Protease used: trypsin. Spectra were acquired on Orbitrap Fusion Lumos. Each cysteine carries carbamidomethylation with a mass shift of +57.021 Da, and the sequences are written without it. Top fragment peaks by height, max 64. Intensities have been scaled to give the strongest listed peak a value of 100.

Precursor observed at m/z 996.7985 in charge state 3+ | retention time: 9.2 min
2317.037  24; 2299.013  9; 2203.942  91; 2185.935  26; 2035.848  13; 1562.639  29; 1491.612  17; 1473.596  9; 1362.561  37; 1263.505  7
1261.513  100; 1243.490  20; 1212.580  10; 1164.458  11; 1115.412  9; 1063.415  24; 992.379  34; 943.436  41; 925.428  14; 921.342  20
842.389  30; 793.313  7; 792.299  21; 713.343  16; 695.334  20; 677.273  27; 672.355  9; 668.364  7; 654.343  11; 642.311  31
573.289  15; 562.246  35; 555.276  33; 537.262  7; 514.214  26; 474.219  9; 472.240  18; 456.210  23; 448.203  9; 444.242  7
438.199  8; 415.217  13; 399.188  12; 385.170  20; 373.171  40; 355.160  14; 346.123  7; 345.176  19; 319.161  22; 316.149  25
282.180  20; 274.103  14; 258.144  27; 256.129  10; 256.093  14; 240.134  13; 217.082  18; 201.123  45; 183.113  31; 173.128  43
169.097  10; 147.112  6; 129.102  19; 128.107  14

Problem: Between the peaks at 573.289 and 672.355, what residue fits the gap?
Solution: The gap is 99.066, which matches valine (V), residue mass 99.068.

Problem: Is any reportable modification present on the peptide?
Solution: No modifications to list.

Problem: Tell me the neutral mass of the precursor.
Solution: 2987.374 Da, the result of (m/z minus 1.00728) times 3.

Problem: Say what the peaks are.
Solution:
129.102	y1-18
147.112	y1
169.097	internal-PA
173.128	a2
183.113	b2-18
201.123	b2
217.082	internal-DT
240.134	internal-EK-18
256.093	internal-DTG-18
256.129	internal-PAS
258.144	internal-EK
274.103	internal-DTG
282.180	b3-18
316.149	internal-TVD
319.161	y3
346.123	internal-SEE
373.171	internal-VDTG
385.170	internal-PASE
399.188	internal-AETP
415.217	b4
448.203	y4
474.219	internal-SEEK
514.214	internal-PASEE
555.276	b6-18
562.246	y5
573.289	b6
642.311	internal-PASEEK
654.343	b7-18
672.355	b7
677.273	y6
792.299	y7
921.342	y8
992.379	y9
1063.415	y10
1164.458	y11
1261.513	y12
1362.561	y13
1473.596	y14-18
1491.612	y14
1562.639	y15
2035.848	y19
2185.935	y21-18
2203.942	y21
2299.013	y22-18
2317.037	y22

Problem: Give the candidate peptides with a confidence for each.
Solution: VTVDTGVIPASEEKAETPTAAEDDNEGDK
Certainty: 99%

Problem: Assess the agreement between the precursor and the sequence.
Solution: The deviation from the calculated m/z of 996.7983 is +0.2 ppm.